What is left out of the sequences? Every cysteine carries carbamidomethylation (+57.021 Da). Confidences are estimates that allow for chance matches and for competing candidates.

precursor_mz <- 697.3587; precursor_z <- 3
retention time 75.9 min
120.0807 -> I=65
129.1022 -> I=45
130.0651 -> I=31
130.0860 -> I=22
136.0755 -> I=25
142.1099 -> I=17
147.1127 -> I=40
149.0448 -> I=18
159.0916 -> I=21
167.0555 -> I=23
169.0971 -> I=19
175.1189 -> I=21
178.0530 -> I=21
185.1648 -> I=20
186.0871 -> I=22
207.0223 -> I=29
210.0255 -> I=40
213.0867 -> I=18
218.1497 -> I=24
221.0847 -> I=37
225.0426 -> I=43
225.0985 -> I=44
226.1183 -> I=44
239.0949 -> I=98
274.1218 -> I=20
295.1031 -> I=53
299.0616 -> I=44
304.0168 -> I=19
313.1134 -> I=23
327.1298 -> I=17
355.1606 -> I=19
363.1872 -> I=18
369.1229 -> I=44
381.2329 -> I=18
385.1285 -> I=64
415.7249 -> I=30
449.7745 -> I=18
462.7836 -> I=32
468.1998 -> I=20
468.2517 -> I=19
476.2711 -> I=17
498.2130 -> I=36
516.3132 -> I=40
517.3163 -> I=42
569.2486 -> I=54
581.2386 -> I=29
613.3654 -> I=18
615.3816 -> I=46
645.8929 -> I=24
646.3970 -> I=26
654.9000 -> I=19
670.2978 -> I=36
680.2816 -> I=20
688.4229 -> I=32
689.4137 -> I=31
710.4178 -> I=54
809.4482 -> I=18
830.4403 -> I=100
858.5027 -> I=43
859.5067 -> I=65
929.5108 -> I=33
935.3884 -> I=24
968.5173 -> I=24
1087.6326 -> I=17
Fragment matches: 147.11: y1 | 363.19: y3 | 476.27: y4 | 830.44: y7 | 415.72: y7++ | 929.51: y8 | 274.12: b2 | 581.24: b5 | 935.39: b8 | 129.10: y1-H2O | 130.09: y1-NH3 | 136.08: immonium Y | 159.09: immonium W
Interpretation: LCGSYPQELIVPAWITDK (0.90)
Mods: only the fixed ones | Calculated mass: 2089.0554 Da | Mass error: -0.5 ppm | Bonds covered: 8 of 17 | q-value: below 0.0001 | Source protein: Phosphatidylinositol-3,5-bisphosphate 3-phosphatase MTMR3 (MTMR3, Q13615) | Precursor neutral mass: 2089.054 Da

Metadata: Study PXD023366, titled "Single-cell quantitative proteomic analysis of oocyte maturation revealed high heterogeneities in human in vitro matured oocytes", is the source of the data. The biological source of the sample is Homo sapiens. Experimental condition: material: oocyte (single cell); time: metaphase II; treatment: in vitro maturation. For digestion, trypsin was used. Which instrument and fragmentation? Q Exactive HF and HCD.